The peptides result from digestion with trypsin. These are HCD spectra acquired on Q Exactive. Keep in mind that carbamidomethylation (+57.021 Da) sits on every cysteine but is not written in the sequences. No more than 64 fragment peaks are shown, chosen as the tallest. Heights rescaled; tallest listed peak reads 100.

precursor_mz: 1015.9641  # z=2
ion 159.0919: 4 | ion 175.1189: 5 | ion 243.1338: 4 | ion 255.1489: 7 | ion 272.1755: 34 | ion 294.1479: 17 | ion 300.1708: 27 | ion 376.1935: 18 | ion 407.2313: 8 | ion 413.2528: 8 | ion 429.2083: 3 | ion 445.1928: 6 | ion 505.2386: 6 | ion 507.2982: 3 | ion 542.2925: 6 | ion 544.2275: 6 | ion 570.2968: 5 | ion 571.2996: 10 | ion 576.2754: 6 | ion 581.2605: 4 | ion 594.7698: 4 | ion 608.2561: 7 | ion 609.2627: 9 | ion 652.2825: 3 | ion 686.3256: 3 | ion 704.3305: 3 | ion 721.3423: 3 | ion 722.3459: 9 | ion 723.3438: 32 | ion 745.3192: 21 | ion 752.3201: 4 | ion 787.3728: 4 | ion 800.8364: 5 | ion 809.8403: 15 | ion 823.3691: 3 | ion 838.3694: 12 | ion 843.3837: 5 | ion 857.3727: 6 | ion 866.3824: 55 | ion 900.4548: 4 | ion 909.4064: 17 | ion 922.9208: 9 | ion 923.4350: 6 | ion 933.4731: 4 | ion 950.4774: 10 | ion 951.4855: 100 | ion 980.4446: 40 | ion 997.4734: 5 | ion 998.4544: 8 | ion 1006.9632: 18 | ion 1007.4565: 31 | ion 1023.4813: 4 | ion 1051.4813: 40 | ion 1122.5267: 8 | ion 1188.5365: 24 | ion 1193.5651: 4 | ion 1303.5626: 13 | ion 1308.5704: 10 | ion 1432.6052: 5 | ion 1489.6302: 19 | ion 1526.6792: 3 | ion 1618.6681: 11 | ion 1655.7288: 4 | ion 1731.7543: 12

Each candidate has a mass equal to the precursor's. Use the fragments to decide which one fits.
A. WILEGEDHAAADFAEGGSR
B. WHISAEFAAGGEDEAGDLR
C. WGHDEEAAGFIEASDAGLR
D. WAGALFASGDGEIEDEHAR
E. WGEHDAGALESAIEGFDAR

Candidate A, WILEGEDHAAADFAEGGSR.

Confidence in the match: 99%
Fragment matches: 175.12 y1 +R, 376.19 y4 +GGS, 505.24 y5 +E, 576.28 y6 +A, 723.34 y7 +F, 838.37 y8 +D, 909.41 y9 +A, 1188.54 y12 +HAA, 594.77 y12^2, 1303.56 y13 +D, 652.28 y13^2, 1432.61 y14 +E, 1489.63 y15 +G, 745.32 y15^2, 1618.67 y16 +E, 809.84 y16^2, 1731.75 y17 +L, 866.38 y17^2, 922.92 y18^2 +I, 300.17 b2 +WI, 413.25 b3 +L, 542.29 b4 +E, 843.38 b7 +GED, 980.44 b8 +H, 1051.48 b9 +A, 1122.53 b10 +A, 1193.57 b11 +A, 1308.57 b12 +D, 1526.68 b14 +FA, 1655.73 b15 +E, 800.84 y16-H2O^2, 857.37 y17-H2O^2, 272.18 a2, 1023.48 a9, 1006.96 p-H2O^2, 1007.46 p-NH3^2, 243.13 int(LE), 159.09 Imm-W